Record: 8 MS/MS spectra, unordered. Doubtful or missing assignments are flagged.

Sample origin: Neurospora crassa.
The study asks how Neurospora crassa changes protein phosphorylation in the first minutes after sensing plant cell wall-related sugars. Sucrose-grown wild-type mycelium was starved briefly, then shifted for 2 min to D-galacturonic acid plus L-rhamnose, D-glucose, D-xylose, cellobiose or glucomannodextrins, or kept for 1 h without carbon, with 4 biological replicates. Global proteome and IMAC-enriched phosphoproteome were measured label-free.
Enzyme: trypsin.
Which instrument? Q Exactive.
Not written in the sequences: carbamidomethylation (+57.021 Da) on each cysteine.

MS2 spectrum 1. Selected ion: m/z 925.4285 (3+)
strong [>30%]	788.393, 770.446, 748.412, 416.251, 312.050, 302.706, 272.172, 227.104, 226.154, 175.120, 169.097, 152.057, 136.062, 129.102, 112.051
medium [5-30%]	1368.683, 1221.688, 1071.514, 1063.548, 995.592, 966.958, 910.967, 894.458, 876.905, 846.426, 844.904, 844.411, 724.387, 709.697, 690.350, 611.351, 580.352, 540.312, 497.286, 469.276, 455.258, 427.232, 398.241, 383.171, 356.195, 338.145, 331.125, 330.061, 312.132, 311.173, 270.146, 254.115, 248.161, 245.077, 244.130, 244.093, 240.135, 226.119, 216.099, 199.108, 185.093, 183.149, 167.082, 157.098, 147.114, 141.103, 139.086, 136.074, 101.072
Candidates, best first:
1. GSSQDAQS[Phospho]IQDEPEPEPKPASVPATK picked at isotope +1	very low, 35%
2. GSS[Phospho]QDAQSIQDEPEPEPKPASVPATK picked at isotope +1	very low, 30%
3. GS[Phospho]SQDAQSIQDEPEPEPKPASVPATK picked at isotope +1	very low, 20%
Peaks accounted for (best match): 147.114 [y1+ +K], 248.161 [y2+ +T], 416.251 [y4+ +PA], 770.446 [y8+], 995.592 [y10+ +PK], 1221.688 [y12+ +PE], 611.351 [y12++], 724.387 [y14++ +PE], 846.426 [y16++ +DE], 129.102 [y1-H2O+], 398.241 [y4-H2O+], 101.072 [imm Q]

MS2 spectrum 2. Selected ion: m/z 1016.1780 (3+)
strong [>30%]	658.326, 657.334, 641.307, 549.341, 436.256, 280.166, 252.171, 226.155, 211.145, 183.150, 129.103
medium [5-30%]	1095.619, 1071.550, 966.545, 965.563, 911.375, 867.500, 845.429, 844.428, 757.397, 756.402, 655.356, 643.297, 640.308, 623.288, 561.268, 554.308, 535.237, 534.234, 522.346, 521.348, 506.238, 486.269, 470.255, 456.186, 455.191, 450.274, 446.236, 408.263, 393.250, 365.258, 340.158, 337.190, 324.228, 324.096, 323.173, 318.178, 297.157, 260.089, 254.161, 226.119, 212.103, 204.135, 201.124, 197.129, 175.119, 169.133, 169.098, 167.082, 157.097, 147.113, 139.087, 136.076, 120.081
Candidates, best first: no confident match

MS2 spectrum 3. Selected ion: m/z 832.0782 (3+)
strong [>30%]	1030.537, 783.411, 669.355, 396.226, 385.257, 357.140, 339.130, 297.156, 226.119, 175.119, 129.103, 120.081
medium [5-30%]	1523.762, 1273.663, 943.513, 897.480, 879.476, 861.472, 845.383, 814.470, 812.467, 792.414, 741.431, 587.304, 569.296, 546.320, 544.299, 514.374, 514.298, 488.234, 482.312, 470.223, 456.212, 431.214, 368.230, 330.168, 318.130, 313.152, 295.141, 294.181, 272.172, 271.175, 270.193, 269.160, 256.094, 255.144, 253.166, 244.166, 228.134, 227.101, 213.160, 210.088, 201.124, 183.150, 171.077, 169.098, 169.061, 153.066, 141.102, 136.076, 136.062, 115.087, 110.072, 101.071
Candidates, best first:
1. LRPTSGTTT[Phospho]PQSGVSMANLEPLR picked at isotope +1	very low, 35%
2. LRPTS[Phospho]GTTTPQSGVSMANLEPLR picked at isotope +1	very low, 15%
3. LRPTSGTT[Phospho]TPQSGVSMANLEPLR picked at isotope +1	very low, 15%
4. LRPTSGT[Phospho]TTPQSGVSMANLEPLR picked at isotope +1	very low, 10%
5. something else	very low, 25%
Peaks accounted for (best match): 175.119 [y1+ +R], 385.257 [y3+ +PL], 514.298 [y4+ +E], 741.431 [y6+ +NL], 812.467 [y7+ +A], 943.513 [y8+ +M], 1030.537 [y9+ +S], 1273.663 [y12+ +SGV], 270.193 [b2+ +LR], 271.175 [y2-NH3+], 368.230 [y3-NH3+], 253.166 [b2-NH3+], 269.160 [b5-H2O++], 897.480 [b9-H3PO4+], 295.141 [PQS-H2O internal], 313.152 [PQS internal], 101.071 [imm Q]

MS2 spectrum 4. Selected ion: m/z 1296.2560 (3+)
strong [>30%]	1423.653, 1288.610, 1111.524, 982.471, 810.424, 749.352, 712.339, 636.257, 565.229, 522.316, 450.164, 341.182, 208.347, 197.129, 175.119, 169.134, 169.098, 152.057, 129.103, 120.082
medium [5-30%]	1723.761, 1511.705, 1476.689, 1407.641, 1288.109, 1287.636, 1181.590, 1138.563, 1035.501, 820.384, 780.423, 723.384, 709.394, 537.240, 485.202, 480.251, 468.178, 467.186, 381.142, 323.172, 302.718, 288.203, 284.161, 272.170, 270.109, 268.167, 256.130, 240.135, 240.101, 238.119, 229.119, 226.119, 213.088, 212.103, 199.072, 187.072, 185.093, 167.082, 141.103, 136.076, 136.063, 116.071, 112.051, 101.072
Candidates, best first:
1. QGTES[Phospho]PALATSSTPDKPASLAAGNEPSQEGDSSNPHIR picked at isotope +2	medium, 70%
2. QGTESPALATSST[Phospho]PDKPASLAAGNEPSQEGDSSNPHIR picked at isotope +2	very low, 5%
3. something else	very low, 25%
Peaks accounted for (best match): 175.119 [y1+ +R], 288.203 [y2+ +I], 522.316 [y4+ +PH], 723.384 [y6+ +SN], 810.424 [y7+ +S], 982.471 [y9+ +GD], 1111.524 [y10+ +E], 1423.653 [y13+ +PSQ], 712.339 [y13++], 1723.761 [y16+ +GNE], 1181.590 [y23++], 1287.636 [y25++ +PD], 270.109 [b3-NH3+], 485.202 [b5-H3PO4+], 101.072 [a1+], 238.119 [PAS-H2O internal], 256.130 [PAS internal], 341.182 [PDK internal]

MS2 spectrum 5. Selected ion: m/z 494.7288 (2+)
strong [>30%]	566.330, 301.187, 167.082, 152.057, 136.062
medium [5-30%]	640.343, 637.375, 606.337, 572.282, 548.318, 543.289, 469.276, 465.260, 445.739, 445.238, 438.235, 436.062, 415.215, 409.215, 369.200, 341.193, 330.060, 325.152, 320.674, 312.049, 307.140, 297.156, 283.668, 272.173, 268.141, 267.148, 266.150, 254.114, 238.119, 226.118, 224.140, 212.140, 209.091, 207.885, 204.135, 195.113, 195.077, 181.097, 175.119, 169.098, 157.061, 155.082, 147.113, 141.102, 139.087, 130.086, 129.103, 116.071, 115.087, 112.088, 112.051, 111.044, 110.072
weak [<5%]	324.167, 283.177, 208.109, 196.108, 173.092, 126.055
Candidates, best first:
1. SS[Phospho]PAPPAPGK	fairly high, 90%
2. S[Phospho]SPAPPAPGK	very low, 10%
Peaks accounted for (best match): 147.113 [y1+ +K], 204.135 [y2+ +G], 301.187 [y3+ +P], 469.276 [y5+ +PA], 566.330 [y6+ +P], 283.668 [y6++], 637.375 [y7+ +A], 129.103 [y1-H2O+], 130.086 [y1-NH3+], 283.177 [y3-H2O+], 157.061 [b2-H3PO4+], 254.114 [b3-H3PO4+], 325.152 [b4-H3PO4+], 445.739 [prec-H3PO4++], 226.118 [APG internal], 266.150 [PAP internal]

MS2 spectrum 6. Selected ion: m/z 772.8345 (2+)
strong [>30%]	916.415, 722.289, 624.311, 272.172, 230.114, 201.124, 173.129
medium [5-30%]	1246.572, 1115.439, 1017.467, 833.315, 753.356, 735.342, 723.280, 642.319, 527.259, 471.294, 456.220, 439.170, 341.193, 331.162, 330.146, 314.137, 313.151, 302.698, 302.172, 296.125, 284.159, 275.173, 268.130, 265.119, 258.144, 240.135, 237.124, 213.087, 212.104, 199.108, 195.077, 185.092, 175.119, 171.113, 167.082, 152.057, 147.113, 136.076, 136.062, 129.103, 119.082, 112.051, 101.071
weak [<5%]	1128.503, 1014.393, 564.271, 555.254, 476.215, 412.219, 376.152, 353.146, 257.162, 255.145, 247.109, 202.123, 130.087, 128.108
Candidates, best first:
1. TVTQTYEPADS[Phospho]PR	high, 99%
Peaks accounted for: 175.119 [y1+ +R], 272.172 [y2+ +P], 439.170 [y3+ +S[Phospho]], 722.289 [y6+ +PAD], 1014.393 [y8+ +YE], 1115.439 [y9+ +T], 201.124 [b2+ +TV], 302.172 [b3+ +T], 255.145 [y2-NH3+], 341.193 [y3-H3PO4+], 456.220 [y4-H3PO4+], 527.259 [y5-H3PO4+], 624.311 [y6-H3PO4+], 753.356 [y7-H3PO4+], 833.315 [y7-H2O+], 916.415 [y8-H3PO4+], 1017.467 [y9-H3PO4+], 1246.572 [y11-H3PO4+], 284.159 [b3-H2O+], 412.219 [b4-H2O+], 173.129 [a2+], 212.104 [TQ-H2O internal], 230.114 [TQ internal], 237.124 [TY-CO internal], 247.109 [TY-H2O internal], 265.119 [TY internal], 313.151 [TQT-H2O internal], 331.162 [TQT internal], 101.071 [imm Q], 136.076 [imm Y]

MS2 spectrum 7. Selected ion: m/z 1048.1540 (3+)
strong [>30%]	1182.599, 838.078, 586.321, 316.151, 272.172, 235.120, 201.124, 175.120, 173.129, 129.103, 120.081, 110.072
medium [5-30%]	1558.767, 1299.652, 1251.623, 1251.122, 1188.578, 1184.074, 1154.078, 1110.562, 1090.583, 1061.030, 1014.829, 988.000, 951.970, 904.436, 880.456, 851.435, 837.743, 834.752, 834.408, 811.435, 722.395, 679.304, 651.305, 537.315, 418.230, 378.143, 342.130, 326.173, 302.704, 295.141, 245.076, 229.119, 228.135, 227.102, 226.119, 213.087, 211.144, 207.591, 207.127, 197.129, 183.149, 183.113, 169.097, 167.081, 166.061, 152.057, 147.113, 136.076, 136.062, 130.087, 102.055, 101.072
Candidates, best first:
1. SLDEPHGSVFASTRPYFSNVENAPVS[Phospho]PR picked at isotope +2	high, 99%
Peaks accounted for: 175.120 [y1+ +R], 272.172 [y2+ +P], 201.124 [b2+ +SL], 316.151 [b3+ +D], 679.304 [b6+ +EPH], 537.315 [y5-H3PO4+], 722.395 [y7-H3PO4+], 851.435 [y8-H3PO4+], 1558.767 [y14-H3PO4+], 951.970 [y17-H3PO4++], 1061.030 [y19-H3PO4++], 1110.562 [y20-H3PO4++], 1154.078 [y21-H3PO4++], 1182.599 [y22-H3PO4++], 1251.122 [y23-H3PO4++], 1299.652 [y24-H3PO4++], 183.113 [b2-H2O+], 173.129 [a2+], 1014.829 [prec-H3PO4+++], 169.097 [AP internal], 197.129 [PV internal], 227.102 [EP internal], 229.119 [LD internal], 235.120 [PH internal], 245.076 [DE internal], 342.130 [DEP internal], 102.055 [imm E], 110.072 [imm H], 120.081 [imm F], 136.076 [imm Y], 1251.623 [y23-H3PO4++ 13C]

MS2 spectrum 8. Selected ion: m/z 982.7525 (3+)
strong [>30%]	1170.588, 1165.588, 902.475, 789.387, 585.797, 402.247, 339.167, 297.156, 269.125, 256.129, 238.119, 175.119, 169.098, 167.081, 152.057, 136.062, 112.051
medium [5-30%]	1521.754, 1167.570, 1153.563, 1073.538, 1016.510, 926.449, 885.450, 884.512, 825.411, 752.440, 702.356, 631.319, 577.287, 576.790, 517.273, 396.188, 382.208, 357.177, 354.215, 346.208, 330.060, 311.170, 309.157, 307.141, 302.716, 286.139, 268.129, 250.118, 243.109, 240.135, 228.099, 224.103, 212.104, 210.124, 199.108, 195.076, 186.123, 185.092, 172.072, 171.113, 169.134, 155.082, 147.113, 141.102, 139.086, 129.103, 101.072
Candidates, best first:
1. PSATTAS[Phospho]TNGANGASAS[Phospho]PAPGNLSANDNIR picked at isotope +2	very low, 30%
2. PSATTAS[Phospho]TNGAN[Deamidated]GAS[Phospho]ASPAPGNLSANDNIR picked at isotope +1	very low, 15%
3. PSATTAST[Phospho]NGANGASAS[Phospho]PAPGNLSANDNIR picked at isotope +2	very low, 10%
4. PSATTAS[Phospho]TN[Deamidated]GANGAS[Phospho]ASPAPGNLSANDNIR picked at isotope +1	very low, 10%
5. something else	very low, 35%
Peaks accounted for (best match): 175.119 [y1+ +R], 402.247 [y3+ +NI], 517.273 [y4+ +D], 631.319 [y5+ +N], 702.356 [y6+ +A], 789.387 [y7+ +S], 902.475 [y8+ +L], 1016.510 [y9+ +N], 1073.538 [y10+ +G], 1170.588 [y11+ +P], 585.797 [y11++], 185.092 [b2+ +PS], 256.129 [b3+ +A], 357.177 [b4+ +T], 885.450 [y8-NH3+], 1153.563 [y11-NH3+], 576.790 [y11-H2O++], 577.287 [y11-NH3++], 167.081 [b2-H2O+], 238.119 [b3-H2O+], 339.167 [b4-H2O+], 141.102 [PA-CO internal], 155.082 [PG internal], 169.098 [PA internal], 172.072 [NG internal], 243.109 [NGA internal], 269.125 [PGN internal], 382.208 [PGNL internal]